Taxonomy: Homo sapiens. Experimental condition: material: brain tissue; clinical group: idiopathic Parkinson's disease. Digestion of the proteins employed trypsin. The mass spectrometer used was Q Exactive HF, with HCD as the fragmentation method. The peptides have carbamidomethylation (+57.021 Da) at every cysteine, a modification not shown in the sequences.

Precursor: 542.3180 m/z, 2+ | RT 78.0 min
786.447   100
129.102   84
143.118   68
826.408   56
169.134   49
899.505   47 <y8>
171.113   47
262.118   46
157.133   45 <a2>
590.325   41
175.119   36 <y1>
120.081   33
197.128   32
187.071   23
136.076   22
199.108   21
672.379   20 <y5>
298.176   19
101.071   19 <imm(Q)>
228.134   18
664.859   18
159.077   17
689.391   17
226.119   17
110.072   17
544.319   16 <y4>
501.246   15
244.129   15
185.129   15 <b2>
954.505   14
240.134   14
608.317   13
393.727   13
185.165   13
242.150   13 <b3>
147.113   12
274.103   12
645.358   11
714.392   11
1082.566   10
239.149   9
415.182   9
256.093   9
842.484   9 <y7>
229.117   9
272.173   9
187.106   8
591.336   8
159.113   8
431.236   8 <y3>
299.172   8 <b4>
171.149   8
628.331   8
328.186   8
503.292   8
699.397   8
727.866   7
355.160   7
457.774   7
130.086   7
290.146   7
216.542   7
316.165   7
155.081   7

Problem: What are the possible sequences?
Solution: ALGGLQLQQR, firm, 99%

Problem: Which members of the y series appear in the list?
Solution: y1, y3, y4, y5, y7 and y8.

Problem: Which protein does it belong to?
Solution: Tenascin-R (TNR, Q92752), residues 363 to 372.